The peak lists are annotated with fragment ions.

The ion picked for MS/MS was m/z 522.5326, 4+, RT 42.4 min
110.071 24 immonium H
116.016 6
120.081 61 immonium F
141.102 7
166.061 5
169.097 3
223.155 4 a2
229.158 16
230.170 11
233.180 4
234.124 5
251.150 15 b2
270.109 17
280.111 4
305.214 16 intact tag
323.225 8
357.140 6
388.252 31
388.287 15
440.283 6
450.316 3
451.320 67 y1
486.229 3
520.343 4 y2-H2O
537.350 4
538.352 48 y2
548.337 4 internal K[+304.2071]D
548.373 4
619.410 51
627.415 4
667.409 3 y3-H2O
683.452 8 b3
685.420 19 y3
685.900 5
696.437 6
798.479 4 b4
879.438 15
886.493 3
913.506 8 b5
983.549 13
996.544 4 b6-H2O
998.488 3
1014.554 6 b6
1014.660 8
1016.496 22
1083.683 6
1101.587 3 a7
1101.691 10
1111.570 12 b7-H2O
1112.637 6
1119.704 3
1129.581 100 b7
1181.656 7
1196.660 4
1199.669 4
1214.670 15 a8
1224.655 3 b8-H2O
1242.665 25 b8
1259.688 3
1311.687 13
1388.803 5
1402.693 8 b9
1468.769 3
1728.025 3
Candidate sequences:
  LHK[+304.2071]DDTDIC[+57.0215]FSK[+304.2071] - high, 99%
Calculated mass: 2086.1014 Da | Mass error: -0.1 ppm | Backbone bonds with an ion: 10 of 11 | Measured neutral mass: 2086.101 Da | Order not fixed by the main ion series: L1-H2

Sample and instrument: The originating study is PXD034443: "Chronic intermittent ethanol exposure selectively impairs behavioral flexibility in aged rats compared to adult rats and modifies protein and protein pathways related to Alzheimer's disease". Derived from Rattus norvegicus. Proteins were subjected to digestion with trypsin. Instrument for these spectra: Q Exactive HF.